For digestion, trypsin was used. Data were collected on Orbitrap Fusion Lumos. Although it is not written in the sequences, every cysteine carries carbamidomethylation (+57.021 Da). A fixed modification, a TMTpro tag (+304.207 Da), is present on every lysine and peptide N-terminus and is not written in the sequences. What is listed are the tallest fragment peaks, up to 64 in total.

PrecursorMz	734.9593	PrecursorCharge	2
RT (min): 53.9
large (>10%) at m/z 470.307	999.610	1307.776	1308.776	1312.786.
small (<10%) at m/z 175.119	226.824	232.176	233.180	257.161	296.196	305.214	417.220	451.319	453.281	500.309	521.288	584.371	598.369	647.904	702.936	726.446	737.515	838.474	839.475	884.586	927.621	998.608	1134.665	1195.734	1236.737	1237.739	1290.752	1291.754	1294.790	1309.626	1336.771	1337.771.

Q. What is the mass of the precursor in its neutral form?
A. The neutral mass is 1467.904 Da, from (m/z − 1.00728) × 2.

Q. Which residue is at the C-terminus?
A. R = arginine.

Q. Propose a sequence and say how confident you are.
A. KFDPVVR
Conf.: 0.95

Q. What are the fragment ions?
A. {"y1": 175.119, "y2-NH3": 257.161, "internal PVV": 296.196, "whole tag": 305.214, "y4-NH3": 453.281, "y4": 470.307, "b5^2": 598.369, "b6^2": 647.904, "precursor-NH3^2": 726.446, "b1": 737.515, "b2": 884.586, "b3": 999.610, "b5": 1195.734, "b6": 1294.790}

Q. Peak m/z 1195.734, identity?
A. The peak at m/z 1195.734 belongs to b5, i.e. the first 5 residues (KFDPV), charge 1+.